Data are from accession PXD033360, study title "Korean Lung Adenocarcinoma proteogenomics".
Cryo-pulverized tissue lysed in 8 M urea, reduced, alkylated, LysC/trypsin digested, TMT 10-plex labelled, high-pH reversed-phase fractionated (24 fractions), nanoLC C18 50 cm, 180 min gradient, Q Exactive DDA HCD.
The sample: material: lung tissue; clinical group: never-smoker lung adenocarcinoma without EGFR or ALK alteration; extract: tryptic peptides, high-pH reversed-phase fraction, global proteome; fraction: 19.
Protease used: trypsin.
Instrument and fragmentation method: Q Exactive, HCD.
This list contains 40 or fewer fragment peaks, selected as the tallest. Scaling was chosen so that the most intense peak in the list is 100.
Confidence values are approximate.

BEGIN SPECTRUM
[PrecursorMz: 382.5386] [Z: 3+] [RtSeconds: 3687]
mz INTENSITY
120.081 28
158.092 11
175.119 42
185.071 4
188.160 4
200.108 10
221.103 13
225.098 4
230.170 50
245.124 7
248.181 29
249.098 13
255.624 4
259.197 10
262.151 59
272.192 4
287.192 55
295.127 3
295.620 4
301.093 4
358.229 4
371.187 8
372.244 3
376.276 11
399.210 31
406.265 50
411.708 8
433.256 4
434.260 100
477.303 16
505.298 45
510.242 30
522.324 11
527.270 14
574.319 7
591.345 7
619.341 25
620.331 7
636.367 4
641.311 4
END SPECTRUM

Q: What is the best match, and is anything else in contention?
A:
#1 [TMT6plex]-GFANQHSR (prob. 99%)

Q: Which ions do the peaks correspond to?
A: 120.08: imm(F) | 158.09: y1-NH3 | 175.12: y1 | 200.11: y3++ | 225.10: int(HS) | 230.17: intact tag | 245.12: y2-NH3 | 255.62: y4-NH3++ | 259.20: a1 | 262.15: y2 | 287.19: b1 | 399.21: y3 | 406.27: a2 | 434.26: b2 | 477.30: a3 | 505.30: b3 | 510.24: y4-NH3 | 527.27: y4 | 591.35: a4 | 619.34: b4 | 641.31: y5

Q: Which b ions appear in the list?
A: b1, b2, b3 and b4.